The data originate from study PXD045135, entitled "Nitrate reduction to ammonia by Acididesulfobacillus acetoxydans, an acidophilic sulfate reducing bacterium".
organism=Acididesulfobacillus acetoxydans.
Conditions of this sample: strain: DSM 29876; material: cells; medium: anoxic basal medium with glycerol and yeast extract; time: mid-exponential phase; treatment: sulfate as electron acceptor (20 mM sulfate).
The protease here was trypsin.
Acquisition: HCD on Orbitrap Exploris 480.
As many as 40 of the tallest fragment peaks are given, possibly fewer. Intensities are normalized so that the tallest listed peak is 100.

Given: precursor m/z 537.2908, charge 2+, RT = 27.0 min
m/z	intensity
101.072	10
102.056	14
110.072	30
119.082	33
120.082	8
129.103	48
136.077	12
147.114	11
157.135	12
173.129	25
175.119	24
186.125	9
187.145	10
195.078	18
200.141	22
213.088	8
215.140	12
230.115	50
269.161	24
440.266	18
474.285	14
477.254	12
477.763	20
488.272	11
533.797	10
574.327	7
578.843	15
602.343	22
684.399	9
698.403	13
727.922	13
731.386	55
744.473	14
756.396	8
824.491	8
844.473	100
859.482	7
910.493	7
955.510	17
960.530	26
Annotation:
| m/z | ion |
|---|---|
| 844.473 | y6 |
| 731.386 | y5 |
| 230.115 | b2 |
| 175.119 | y1 |
| 602.343 | y4 |
| 477.763 | y7-H2O(2+) |
| 955.510 | y7-NH3 |
| 474.285 | y3 |
| 102.056 | imm E |
| 101.072 | imm Q |
| 213.088 | b2-NH3 |
First choice: TQIEQWLR
Est. probability: 0.99
Lower-ranked matches: none
Chemical formula: C48H76N14O14; Calculated mass: 1072.5665 Da; Error: +0.5 ppm; Matched intensity: 43%; Stretches of unproven order: T1-Q2, W6-L7